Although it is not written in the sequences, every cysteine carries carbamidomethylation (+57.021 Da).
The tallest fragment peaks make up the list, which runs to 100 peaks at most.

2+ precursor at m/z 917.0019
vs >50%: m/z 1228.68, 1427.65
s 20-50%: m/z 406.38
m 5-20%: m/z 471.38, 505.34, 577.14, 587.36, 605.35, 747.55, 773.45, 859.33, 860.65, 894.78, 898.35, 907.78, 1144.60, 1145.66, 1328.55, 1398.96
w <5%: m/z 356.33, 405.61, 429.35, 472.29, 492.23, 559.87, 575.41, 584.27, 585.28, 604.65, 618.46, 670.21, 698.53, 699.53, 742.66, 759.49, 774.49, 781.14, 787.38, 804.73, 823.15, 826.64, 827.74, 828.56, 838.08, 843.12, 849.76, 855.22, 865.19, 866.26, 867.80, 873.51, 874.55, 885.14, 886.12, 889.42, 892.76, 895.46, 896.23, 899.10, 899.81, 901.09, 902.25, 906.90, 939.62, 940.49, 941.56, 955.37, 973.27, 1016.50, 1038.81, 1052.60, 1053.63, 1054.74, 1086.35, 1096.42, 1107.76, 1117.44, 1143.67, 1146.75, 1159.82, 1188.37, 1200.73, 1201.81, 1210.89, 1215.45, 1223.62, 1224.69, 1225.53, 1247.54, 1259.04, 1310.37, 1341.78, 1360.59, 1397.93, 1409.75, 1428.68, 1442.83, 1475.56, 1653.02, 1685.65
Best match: GMVFGIPDGVLELVPQR[Label:13C(6)]
Posterior probability: 99%
Chemical formula: C77[13C]6H135N21O23S
Monoisotopic mass: 1831.9962 Da
Mass error: -3.8 ppm
Matched intensity: 58%
Protein's organism: Mus musculus
Residues whose order the peaks leave open: G1-V3, P7-D8, G9-V10, P15-R17
What each peak is: {"y11": 1228.68, "b14": 1427.65, "y3": 406.38, "b6": 605.35, "b13": 1328.55, "y4": 505.34, "prec-H2O++": 907.78, "b6-H2O": 587.36, "y7": 860.65, "y13": 1398.96, "y6": 747.55, "y14++": 773.45, "y5": 618.46, "b12": 1215.45, "y9": 1016.50, "b14-H2O": 1409.75, "y12": 1341.78, "b14 isotope": 1428.68}

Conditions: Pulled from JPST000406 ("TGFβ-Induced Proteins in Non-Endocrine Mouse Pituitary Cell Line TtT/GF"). The origin of the sample is Mus musculus. Sample details: strain: TtT/GF; material: cultured cells; silac mix: vehicle (light) and TGFβ (heavy); fraction: fraction 3. Digestion was done with trypsin. The instrument was LTQ Orbitrap. Fragment m/z values are accurate only to about 0.5.